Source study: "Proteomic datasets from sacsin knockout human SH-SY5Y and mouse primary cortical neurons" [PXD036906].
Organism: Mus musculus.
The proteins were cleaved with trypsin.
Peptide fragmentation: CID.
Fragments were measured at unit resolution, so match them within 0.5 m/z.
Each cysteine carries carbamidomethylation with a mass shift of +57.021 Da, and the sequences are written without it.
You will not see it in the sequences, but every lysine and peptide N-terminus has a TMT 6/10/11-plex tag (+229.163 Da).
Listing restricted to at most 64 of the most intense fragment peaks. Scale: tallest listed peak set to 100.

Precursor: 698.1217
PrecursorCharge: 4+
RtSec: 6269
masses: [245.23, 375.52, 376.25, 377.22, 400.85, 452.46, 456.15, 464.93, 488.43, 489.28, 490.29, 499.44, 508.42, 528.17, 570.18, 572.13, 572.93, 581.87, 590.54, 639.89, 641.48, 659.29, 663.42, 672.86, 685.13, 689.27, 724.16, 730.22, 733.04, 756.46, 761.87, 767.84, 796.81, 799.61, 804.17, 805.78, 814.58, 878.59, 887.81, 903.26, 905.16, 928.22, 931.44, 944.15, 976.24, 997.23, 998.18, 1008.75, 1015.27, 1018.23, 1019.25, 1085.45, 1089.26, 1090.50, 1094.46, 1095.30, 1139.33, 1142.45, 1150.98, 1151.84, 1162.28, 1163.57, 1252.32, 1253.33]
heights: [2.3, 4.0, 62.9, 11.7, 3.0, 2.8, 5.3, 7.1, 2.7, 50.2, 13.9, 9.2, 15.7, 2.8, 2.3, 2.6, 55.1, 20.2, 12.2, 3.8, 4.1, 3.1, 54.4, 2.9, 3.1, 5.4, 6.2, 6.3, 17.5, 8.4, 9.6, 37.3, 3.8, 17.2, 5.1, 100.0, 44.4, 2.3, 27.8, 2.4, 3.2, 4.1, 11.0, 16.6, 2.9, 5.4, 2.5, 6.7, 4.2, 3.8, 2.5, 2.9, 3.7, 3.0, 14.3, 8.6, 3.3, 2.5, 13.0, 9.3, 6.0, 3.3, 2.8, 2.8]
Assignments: y2(2+) = 245.23 | y1 = 376.25 | y1 13C = 377.22 | y6(2+) = 452.46 | y2 = 489.28 | y2 13C = 490.29 | b7(2+) = 508.42 | y8(2+) = 590.54 | y9(2+) = 639.89 | y4-H2O = 641.48 | b9(2+) = 663.42 | y11(2+) = 733.04 | b11(2+) or y5-H2O = 756.46 | b12(2+) = 805.78 | y12(2+) = 814.58 | b13(2+) or y13(2+) = 887.81 | y14(2+) = 931.44 | b14(2+) = 944.15 | b17(2+) = 1094.46 | b18(2+) = 1150.98
Top candidate: IINDDQSFYADVYLEDGLIK - 99%
Theoretical neutral mass: 2788.4577 Da
Mass error: +0.0 ppm
Cleavages seen: 10 of 19
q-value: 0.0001
Protein's organism: Mus musculus
Order taken from the database: I1-Q6, A10-D11, Y13-L14, E15-G17